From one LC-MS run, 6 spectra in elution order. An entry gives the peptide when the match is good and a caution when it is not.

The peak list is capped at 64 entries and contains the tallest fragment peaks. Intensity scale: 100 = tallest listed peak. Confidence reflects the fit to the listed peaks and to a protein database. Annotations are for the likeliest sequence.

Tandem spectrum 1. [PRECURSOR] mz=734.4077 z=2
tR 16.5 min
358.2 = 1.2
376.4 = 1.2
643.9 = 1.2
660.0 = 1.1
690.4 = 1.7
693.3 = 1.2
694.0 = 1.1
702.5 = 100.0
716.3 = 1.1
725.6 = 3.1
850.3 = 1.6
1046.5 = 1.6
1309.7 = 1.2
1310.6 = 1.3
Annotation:
precursor-H2O²⁺ 725.6
What it could be:
1) (+229.16)-QM(+15.99)IC(+57.02)GSGLK(+229.16), 90%

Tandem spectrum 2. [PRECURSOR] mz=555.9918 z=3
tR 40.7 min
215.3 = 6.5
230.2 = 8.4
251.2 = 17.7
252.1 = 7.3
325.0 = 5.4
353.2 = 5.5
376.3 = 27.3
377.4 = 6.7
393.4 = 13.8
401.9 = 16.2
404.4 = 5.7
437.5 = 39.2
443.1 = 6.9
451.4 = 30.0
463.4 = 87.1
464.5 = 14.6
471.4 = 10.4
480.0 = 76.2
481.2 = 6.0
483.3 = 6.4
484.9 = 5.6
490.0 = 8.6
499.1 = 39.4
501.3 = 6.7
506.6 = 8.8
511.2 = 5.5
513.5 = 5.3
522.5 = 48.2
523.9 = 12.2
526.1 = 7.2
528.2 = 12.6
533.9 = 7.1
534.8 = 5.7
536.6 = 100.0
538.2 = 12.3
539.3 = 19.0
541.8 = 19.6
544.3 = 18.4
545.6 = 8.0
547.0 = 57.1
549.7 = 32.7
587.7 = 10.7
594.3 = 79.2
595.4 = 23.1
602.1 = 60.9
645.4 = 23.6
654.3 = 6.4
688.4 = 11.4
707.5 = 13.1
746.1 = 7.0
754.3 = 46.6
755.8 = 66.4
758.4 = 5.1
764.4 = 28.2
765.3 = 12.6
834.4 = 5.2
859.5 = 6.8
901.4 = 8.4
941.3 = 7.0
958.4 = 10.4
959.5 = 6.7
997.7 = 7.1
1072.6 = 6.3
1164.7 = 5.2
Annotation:
b(2)²⁺ 251.2
b(4)²⁺ 353.2
y(1) 376.3
y(1) 13C 377.4
b(5)²⁺ 401.9
b(6)²⁺ 451.4
y(2) 463.4
y(2) 13C 464.5
b(7)²⁺ 480.0
b(2)-H2O 483.3
b(2) 501.3
b(8)²⁺ 536.6
precursor-H2O³⁺ 549.7
y(3) 594.3
y(3) 13C 595.4
b(9)²⁺ 602.1
b(10)²⁺ 645.4
b(4)-NH3 688.4
y(4) 707.5
y(5) 764.4
y(5) 13C 765.3
b(6) 901.4
b(7) 958.4
b(7) 13C 959.5
y(9) 1164.7
What it could be:
1) (+229.16)-RDFGPVGIMSK(+229.16) via the M+1 peak, 99%

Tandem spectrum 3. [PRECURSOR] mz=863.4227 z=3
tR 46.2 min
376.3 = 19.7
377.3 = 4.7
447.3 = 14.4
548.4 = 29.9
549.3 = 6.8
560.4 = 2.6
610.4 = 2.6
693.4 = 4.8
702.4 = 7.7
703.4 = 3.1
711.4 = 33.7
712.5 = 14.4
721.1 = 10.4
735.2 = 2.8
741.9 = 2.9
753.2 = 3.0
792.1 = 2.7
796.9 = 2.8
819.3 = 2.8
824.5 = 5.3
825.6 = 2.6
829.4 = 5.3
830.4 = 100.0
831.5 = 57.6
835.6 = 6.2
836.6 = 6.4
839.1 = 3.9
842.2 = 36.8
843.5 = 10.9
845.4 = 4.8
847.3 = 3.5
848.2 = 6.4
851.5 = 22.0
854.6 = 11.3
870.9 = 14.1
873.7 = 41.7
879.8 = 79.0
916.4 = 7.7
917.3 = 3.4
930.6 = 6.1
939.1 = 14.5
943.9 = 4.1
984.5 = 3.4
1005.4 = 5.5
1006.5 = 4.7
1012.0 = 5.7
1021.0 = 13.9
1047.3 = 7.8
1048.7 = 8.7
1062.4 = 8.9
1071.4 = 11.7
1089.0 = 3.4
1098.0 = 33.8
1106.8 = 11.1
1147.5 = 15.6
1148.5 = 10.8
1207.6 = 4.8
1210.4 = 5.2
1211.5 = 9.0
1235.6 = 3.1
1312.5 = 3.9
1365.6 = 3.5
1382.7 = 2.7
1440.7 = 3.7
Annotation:
y(1) 376.3
y(1) 13C 377.3
y(2) 447.3
y(3) 548.4
y(3) 13C 549.3
y(7)²⁺ 560.4
y(4)-H2O 693.4
b(4) 702.4
b(4) 13C 703.4
y(4) 711.4
y(4) 13C 712.5
y(10)²⁺ 721.1
y(5)-H2O 824.5
y(5)-H2O 13C 825.6
b(5) 830.4
b(5) 13C 831.5
y(13)-NH3²⁺ or y(13)-H2O²⁺ 870.9
b(13)²⁺ 873.7
y(13)²⁺ 879.8
b(14)²⁺ 939.1
b(7) 984.5
y(6) 1005.4
b(16)-H2O²⁺ or b(16)-NH3²⁺ 1062.4
b(16)²⁺ 1071.4
b(17)-H2O²⁺ 1098.0
b(17)²⁺ 1106.8
b(8) 1147.5
b(8) 13C 1148.5
y(10) 1440.7
What it could be:
1) (+229.16)-TEELQPGYSM(+15.99)SNYMYTAK(+229.16) via the M+1 peak, 50%
2) (+229.16)-TEELQ(+0.98)PGYSM(+15.99)SNYMYTAK(+229.16), 30%
3) (+229.16)-TEELQPGYSM(+15.99)SN(+0.98)YMYTAK(+229.16), 20%
A deamidated peptide is hard to tell from a heavier isotope of the unmodified one.

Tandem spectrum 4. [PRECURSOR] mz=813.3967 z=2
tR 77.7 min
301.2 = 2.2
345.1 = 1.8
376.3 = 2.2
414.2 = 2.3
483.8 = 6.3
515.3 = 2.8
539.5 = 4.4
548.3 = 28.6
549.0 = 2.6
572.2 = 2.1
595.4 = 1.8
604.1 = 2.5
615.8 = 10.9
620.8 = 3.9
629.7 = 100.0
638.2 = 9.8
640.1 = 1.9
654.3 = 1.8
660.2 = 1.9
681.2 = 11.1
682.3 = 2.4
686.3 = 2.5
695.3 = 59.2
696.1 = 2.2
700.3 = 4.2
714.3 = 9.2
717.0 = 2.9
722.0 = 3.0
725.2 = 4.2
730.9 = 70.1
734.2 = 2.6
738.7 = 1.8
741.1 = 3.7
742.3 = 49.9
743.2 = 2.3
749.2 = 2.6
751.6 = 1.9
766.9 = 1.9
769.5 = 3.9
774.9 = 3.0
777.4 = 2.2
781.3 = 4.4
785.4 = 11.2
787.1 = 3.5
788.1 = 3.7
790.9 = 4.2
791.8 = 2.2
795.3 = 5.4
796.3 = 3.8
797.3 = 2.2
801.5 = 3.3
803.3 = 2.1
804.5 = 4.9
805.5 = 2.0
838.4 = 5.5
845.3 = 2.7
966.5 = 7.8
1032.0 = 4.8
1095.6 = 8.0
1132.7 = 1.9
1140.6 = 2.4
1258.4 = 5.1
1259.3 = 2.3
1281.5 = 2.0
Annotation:
b(1) 345.1
b(8)²⁺ 548.3
b(9)²⁺ 629.7
b(4) 638.2
y(5) 660.2
b(10)²⁺ 695.3
b(5) 725.2
b(11)²⁺ 730.9
y(6) 788.1
precursor-H2O²⁺ 804.5
b(6) 838.4
b(7) 966.5
b(8) 1095.6
b(9) 1258.4
b(9) 13C 1259.3
y(11) 1281.5
What it could be:
1) (+229.16)-DGHVSLQEYMAF, 99%

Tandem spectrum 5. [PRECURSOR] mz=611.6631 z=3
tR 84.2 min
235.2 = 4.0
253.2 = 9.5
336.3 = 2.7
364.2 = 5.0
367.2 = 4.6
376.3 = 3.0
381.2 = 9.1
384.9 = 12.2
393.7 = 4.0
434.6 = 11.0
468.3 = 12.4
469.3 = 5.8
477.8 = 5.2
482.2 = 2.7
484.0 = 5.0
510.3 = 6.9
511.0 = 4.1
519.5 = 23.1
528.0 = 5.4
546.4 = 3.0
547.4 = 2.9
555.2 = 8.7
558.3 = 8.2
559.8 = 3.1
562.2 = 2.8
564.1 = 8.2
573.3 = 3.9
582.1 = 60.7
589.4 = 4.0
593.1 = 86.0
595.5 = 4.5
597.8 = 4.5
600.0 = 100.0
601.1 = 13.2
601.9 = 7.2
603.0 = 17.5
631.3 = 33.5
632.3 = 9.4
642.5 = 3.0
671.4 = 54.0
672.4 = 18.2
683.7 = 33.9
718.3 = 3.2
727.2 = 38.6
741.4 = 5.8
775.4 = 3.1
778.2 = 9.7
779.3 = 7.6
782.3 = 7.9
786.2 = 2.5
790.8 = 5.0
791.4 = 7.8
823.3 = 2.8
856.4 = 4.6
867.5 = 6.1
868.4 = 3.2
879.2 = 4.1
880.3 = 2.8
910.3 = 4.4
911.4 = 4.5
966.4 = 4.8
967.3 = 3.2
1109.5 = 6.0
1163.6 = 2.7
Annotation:
y(2) 253.2
y(3) 381.2
b(6)²⁺ 384.9
b(7)²⁺ 434.6
y(4) 468.3
b(8)²⁺ 477.8
b(9)-H2O²⁺ 519.5
b(4) 558.3
y(10)²⁺ 582.1
b(10)-H2O²⁺ 593.1
y(5) 631.3
y(5) 13C 632.3
b(5) 671.4
b(5) 13C 672.4
b(11)²⁺ 683.7
b(12)²⁺ 727.2
y(6) 778.2
b(7) 867.5
b(7) 13C 868.4
y(8) 966.4
y(8) 13C 967.3
What it could be:
1) (+229.16)-GLSAIPVSTFYSQPH, 99%

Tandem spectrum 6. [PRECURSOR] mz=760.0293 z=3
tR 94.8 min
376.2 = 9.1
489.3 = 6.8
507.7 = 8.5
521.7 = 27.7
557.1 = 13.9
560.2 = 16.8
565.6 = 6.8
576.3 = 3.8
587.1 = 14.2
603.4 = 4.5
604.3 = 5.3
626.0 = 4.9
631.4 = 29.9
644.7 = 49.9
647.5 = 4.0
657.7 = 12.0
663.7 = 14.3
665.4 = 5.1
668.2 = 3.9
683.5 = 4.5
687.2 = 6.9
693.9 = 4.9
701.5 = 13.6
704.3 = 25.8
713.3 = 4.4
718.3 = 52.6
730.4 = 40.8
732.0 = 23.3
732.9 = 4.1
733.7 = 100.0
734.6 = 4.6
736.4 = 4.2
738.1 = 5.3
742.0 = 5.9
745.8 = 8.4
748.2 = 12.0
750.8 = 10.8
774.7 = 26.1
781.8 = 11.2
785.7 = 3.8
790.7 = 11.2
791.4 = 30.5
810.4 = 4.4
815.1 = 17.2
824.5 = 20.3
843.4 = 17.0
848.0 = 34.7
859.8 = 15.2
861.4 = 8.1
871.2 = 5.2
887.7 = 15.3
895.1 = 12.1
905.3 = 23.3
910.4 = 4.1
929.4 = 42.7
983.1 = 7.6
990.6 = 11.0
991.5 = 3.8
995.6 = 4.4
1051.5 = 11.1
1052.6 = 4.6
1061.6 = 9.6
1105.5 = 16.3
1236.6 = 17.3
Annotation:
y(4) 489.3
y(13)³⁺ 507.7
b(7)²⁺ 521.7
b(3) 557.1
y(5) 560.2
b(8)²⁺ 587.1
y(6) 631.4
b(9)²⁺ 644.7
y(12)²⁺ 687.2
y(7)-NH3 713.3
b(10)²⁺ 718.3
y(7) 730.4
b(11)²⁺ 774.7
b(12)²⁺ 824.5
y(8) 843.4
b(13)²⁺ 859.8
y(15)²⁺ 861.4
b(14)²⁺ 895.1
b(6) 905.3
y(9) 990.6
y(9) 13C 991.5
y(10) 1105.5
y(11) 1236.6
What it could be:
1) (+229.16)-DDD(-18.01)SNFHMDFIVAASNLR, 35%
2) (+229.16)-D(-18.01)DDSNFHMDFIVAASNLR, 25%
3) (+229.16)-DD(-18.01)DSNFHMDFIVAASNLR, 25%
The peaks do not settle the modification site.

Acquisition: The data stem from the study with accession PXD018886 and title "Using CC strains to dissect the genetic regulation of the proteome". The sample was taken from Mus musculus. The sample: material: liver; strain: Collaborative Cross inbred strains (mixed); mixed: 10 Collaborative Cross mice of both sexes plus pooled reference channel. Proteolytic enzyme: trypsin. Instrument = Orbitrap Fusion Lumos; fragmentation = CID. MS2 resolution: low (0.5 m/z tolerance).